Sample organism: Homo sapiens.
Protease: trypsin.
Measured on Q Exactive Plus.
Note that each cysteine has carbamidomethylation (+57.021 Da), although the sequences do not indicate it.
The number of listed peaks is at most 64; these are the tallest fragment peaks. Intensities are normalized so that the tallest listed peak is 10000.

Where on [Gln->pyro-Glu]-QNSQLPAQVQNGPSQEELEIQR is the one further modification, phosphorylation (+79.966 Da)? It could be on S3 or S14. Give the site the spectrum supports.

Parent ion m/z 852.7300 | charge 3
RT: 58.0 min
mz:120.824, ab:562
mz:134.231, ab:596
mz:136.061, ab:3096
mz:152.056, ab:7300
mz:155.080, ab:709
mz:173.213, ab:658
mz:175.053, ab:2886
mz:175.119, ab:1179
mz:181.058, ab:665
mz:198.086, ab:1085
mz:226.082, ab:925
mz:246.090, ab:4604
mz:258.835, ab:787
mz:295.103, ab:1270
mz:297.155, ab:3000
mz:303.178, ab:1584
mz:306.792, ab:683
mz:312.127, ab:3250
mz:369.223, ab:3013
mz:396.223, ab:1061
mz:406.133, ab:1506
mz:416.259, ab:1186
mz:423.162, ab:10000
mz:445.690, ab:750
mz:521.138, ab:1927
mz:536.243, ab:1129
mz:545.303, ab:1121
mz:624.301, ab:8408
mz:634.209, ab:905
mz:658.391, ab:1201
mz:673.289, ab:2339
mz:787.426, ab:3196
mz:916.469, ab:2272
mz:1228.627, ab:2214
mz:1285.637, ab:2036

Looking at b4 at 521.138, y10 at 1228.627 and y11 at 1285.637, the match is with S3, not with S14. Site = S3; peptide = [Gln->pyro-Glu]-QNS[Phospho]QLPAQVQNGPSQEELEIQR.

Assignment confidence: near certain, 99%
Assigned peaks: 423.162 b4-H3PO4, 787.426 y6, 297.155 int. PAQ, 916.469 y7, 1228.627 y10, 1285.637 y11, 521.138 b4, 303.178 y2, 295.103 b3-H3PO4, 658.391 y5, 416.259 y3, 175.119 y1, 536.243 b5-H3PO4, 545.303 y4, 198.086 a2, 396.223 int. PAQV, 226.082 b2, 155.080 int. GP